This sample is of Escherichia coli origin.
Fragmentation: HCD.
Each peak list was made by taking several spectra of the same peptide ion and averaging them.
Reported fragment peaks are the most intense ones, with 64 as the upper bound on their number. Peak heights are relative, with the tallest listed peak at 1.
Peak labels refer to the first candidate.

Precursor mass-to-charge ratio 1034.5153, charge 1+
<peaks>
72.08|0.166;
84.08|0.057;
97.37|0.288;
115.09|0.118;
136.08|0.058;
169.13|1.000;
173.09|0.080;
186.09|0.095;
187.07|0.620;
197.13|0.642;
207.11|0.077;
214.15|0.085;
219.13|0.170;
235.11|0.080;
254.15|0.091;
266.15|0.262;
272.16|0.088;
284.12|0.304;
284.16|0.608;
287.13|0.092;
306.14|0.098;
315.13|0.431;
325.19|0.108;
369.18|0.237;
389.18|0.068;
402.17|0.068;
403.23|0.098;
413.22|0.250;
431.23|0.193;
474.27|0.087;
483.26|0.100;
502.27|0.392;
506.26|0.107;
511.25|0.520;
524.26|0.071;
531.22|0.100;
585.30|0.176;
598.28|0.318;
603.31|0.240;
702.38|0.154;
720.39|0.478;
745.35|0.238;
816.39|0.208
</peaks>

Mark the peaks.
219.13 is y(2) +TV, 720.39 is y(7), 186.09 is b(3) +GAG, 315.13 is b(4) +E, 511.25 is b(6) +PV, 598.28 is b(7) +S, 745.35 is b(8) +F, 816.39 is b(9) +A, 272.16 is y(3)-H2O, 506.26 is y(5)-H2O, 702.38 is y(7)-H2O, 287.13 is a(4), 483.26 is a(6), 266.15 is internal PVS-H2O, 284.12 is internal GEP, 284.16 is internal PVS, 306.14 is internal SFA, 431.23 is internal PVSF, 502.27 is internal PVSFA, 603.31 is internal PVSFAT, 72.08 is imm V

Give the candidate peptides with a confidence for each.
GAGEPVSFATV, near certain, 99%